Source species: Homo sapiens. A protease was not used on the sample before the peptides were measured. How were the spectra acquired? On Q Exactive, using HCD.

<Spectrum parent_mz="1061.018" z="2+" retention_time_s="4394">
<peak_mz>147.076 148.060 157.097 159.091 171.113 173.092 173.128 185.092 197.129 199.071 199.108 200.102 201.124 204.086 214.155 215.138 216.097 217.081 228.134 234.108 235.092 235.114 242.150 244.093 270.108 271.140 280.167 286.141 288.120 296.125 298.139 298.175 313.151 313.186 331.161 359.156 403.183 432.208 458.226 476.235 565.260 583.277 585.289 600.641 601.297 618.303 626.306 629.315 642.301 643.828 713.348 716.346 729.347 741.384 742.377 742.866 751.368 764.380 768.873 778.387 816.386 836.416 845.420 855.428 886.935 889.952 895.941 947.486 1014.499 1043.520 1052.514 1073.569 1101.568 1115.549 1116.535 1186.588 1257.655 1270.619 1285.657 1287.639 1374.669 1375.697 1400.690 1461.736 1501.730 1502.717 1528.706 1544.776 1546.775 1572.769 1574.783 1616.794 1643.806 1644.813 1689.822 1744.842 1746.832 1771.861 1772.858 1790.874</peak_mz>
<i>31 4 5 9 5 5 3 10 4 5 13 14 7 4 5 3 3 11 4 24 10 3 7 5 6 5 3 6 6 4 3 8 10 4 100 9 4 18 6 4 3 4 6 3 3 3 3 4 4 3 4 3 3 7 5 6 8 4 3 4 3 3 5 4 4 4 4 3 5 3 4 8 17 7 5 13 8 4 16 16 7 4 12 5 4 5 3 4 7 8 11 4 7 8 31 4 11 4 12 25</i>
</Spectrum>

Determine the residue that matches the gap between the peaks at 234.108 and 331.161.
The difference is 97.053, which corresponds to proline (P), residue mass 97.053.

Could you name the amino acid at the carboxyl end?
Residue: glutamine (Q).

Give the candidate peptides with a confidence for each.
TPVSGQERFVWSSLDTPSQ
How sure: very strong, 99%

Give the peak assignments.
y1 (147.076); y2 (234.108); y3 (331.161); y4 (432.208); b2 (199.108); b3 (298.175); b8 (855.428); b10 (1101.568); b11 (1287.639); b12 (1374.669); b13 (1461.736); b14 (1574.783); b15 (1689.822); b15²⁺ (845.420); b16 (1790.874); b16²⁺ (895.941); y2-H2O (216.097); y2-NH3 (217.081); y3-H2O (313.151); y6-H2O (642.301); y7-H2O (729.347); y8-H2O (816.386); b3-H2O (280.167); b11-NH3 (1270.619); b15-H2O²⁺ (836.416); b16-H2O (1772.858); b16-H2O²⁺ (886.935); a2 (171.113); a10 (1073.569); precursor-NH3²⁺ (1052.514); internal PS-CO (157.097); internal SL-CO (173.128); internal PS (185.092); internal PV (197.129); internal SL (201.124); internal TPS (286.141); internal SSLD (403.183); Imm-W (159.091)

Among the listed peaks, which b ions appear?
b2, b3, b8, b10, b11, b12, b13, b14, b15 and b16.

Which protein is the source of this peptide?
Lymphocyte activation gene 3 protein (LAG3, P18627), residues 372 to 390.

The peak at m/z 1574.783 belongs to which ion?
The peak at m/z 1574.783 is b14: the first 14 residues (TPVSGQERFVWSSL), charge 1+.

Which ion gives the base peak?
m/z 331.161 is y3: the last 3 residues (PSQ), charge 1+.